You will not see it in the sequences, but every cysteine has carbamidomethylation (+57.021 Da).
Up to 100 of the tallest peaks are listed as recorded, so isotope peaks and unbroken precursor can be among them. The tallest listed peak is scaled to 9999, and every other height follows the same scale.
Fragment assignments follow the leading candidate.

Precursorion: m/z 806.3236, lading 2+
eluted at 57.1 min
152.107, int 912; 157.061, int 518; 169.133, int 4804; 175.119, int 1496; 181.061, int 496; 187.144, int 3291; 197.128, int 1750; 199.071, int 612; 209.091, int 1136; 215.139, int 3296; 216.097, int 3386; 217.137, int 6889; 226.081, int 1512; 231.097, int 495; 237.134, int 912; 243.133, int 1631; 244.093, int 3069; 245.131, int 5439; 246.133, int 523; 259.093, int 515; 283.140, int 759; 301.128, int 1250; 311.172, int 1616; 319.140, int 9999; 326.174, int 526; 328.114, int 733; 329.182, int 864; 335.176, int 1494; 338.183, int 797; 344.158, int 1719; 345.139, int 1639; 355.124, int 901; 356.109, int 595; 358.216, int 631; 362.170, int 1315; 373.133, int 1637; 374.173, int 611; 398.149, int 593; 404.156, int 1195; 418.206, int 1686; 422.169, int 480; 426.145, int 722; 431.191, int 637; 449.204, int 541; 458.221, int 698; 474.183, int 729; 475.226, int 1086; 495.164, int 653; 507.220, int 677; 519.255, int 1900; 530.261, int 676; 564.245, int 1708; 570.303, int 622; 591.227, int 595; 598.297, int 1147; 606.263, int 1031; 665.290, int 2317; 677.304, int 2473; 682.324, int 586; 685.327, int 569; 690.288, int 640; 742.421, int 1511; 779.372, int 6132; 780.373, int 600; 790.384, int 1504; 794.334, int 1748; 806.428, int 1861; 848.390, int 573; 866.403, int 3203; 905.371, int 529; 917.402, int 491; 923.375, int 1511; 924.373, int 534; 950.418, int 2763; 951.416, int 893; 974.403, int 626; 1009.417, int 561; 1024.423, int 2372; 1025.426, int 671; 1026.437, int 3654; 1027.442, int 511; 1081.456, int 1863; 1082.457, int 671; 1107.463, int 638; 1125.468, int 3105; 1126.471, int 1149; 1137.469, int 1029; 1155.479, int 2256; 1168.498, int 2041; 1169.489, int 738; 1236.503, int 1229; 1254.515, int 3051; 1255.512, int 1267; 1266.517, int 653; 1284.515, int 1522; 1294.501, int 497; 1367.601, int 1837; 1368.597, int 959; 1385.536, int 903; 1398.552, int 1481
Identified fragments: 175.119 = y1 +R, 475.226 = y4 +NAD, 606.263 = y5 +M, 677.304 = y6 +A, 790.384 = y7 +L, 950.418 = y8 +C, 1081.456 = y9 +M, 1168.498 = y10 +S, 1385.536 = y12 +GC, 344.158 = y3-NH3, 209.091 = b2-H2O, 426.145 = b4-H2O, 951.416 = y8 isotope, 1082.457 = y9 isotope
Top candidate: EPGCSMCLAMNADR, probability 0.90
PTMs: only the fixed ones | Error: +1.0 ppm | Share of listed intensity explained: 13% | Taxon: Cupriavidus metallidurans | Neutral mass: 1610.633 Da | Order taken from the database: E1-P2, G3-C4, N11-D13
Probable second peptide in the scan: LMIETTEETGGDGMK/2 at m/z 806.37, with 245.131 = b2, 335.176 = y3, 358.216 = b3, 507.220 = y5, 564.245 = y6, 665.290 = y7, 794.334 = y8, 923.375 = y9, 1024.423 = y10, 1125.468 = y11, 1254.515 = y12, 1367.601 = y13

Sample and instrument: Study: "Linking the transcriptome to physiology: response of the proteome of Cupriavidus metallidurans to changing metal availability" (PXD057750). This one is from Cupriavidus metallidurans CH34. Conditions of this sample: medium: Tris-buffered mineral salt medium with sodium gluconate. Cleavage enzyme: trypsin. Run on Orbitrap Exploris 480, fragmented with HCD.